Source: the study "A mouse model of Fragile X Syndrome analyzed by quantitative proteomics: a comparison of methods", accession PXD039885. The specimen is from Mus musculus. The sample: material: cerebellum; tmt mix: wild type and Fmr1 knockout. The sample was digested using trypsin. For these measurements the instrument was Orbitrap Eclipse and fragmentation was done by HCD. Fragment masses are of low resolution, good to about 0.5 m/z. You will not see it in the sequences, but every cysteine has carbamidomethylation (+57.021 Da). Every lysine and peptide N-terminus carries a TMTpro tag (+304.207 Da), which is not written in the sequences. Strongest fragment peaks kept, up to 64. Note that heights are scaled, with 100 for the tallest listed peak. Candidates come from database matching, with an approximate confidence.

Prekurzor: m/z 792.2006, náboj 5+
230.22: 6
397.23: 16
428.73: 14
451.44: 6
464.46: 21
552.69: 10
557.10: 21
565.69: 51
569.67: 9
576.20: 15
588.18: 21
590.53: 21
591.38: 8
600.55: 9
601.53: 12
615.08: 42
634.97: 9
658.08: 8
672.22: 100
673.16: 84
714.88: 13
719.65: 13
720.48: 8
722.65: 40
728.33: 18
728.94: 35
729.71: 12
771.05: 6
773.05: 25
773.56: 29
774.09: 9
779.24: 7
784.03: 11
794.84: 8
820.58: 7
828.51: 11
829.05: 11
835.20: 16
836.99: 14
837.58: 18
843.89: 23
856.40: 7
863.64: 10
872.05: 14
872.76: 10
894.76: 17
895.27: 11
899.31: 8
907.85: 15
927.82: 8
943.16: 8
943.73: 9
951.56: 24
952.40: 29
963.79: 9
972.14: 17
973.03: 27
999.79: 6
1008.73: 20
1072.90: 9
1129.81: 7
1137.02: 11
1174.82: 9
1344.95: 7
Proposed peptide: AVDEHASDVNLETGAELNDQTVGIHEN(+0.98)GREK 80%
What each peak is: 451.44 (y1 +K), 397.23 (y4++ +GRE), 1174.82 (y7 +HEN(+0.98)), 1344.95 (y9 +GI), 722.65 (y10++ +V), 773.05 (y11++ +T), 836.99 (y12++ +Q), 894.76 (y13++ +D), 951.56 (y14++ +N), 1072.90 (y16++ +EL), 1137.02 (y18++ +GA), 872.76 (y21+++ +LET), 943.73 (y23+++ +VN), 590.53 (b3 +AVD), 856.40 (b5 +EH), 428.73 (b5++), 464.46 (b6++ +A), 565.69 (b8++ +SD), 615.08 (b9++ +V), 728.33 (b11++ +NL), 872.05 (b14++ +ETG), 907.85 (b15++ +A), 972.14 (b16++ +E), 672.22 (b10++ or y15+++), 591.38 (b3 isotope)